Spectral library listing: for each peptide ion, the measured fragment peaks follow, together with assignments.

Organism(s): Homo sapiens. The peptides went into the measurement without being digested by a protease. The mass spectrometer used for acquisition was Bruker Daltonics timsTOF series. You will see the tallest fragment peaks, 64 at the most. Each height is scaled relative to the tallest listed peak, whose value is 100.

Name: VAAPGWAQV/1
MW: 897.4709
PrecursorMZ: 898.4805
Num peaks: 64
246.142 1 y2
259.105 1
297.149 2 int(AAPG)
313.163 3
317.178 1 y3
341.155 7 int(PGW)
357.197 2
358.178 4
378.205 2 b5-H2O
383.204 1
384.201 2
386.181 1 int(WAQ)
398.211 1
405.216 2
412.195 24 int(APGW)
414.193 2
429.221 4
438.232 3
440.223 4
455.237 4
460.227 1
469.204 2
483.235 4
484.236 6
494.211 1
495.237 3
503.246 3 y4
511.257 7
522.241 2
525.258 2
537.273 3
540.251 22 int(PGWAQ)
554.299 8 a6
558.263 5
561.228 2
582.298 19 b6
594.263 2
608.298 1
611.303 9
623.297 3
625.338 6 a7
634.269 1
635.327 2 b7-H2O
639.324 3
640.306 11 y6-NH3
653.336 13 b7
657.331 100 y6
670.360 1
682.337 4
684.313 1
710.361 2
711.335 5 y7-NH3
725.340 2
728.369 29 y7
751.380 3
753.409 2
781.390 5 b8
799.396 3 y8
809.405 1
855.463 1
870.499 6
872.410 7
880.459 9 precursor-H2O
900.405 16
Assignment confidence: 99%